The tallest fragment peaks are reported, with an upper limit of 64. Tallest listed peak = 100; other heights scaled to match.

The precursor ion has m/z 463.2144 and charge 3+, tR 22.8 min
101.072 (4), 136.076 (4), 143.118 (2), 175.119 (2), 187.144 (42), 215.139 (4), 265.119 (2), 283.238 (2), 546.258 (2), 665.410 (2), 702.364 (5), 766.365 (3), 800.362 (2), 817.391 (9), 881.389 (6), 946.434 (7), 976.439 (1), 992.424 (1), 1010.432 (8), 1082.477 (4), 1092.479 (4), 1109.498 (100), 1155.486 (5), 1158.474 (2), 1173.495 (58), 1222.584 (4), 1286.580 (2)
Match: TIYEDRGM[+15.9949]SSGR (99%)
Modifications: oxidation on M8; Molecular formula: C55H90N18O22S; Precursor mass error: +1.1 ppm; Matched intensity: 91%; Cleavages seen: 6 of 11; Species: Homo sapiens; Neutral mass: 1386.621 Da
Explained peaks:
| m/z | ion |
|---|---|
| 136.076 | imm. Y |
| 175.119 | y1 |
| 187.144 | a2 |
| 215.139 | b2 |
| 702.364 | y7-CH4SO |
| 766.365 | y7 |
| 817.391 | b7-H2O |
| 881.389 | y8 |
| 946.434 | y9-CH4SO |
| 992.424 | y9-H2O |
| 1010.432 | y9 |
| 1109.498 | y10-CH4SO |
| 1155.486 | y10-H2O |
| 1173.495 | y10 |
| 1222.584 | y11-CH4SO |
| 1286.580 | y11 |

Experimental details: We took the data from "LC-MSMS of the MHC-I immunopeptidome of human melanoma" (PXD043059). Sample species: Homo sapiens. Experimental condition: extract: MHC class I immunoprecipitated peptides. Digestion protocol: none (no protease). The spectra were recorded on orbitrap.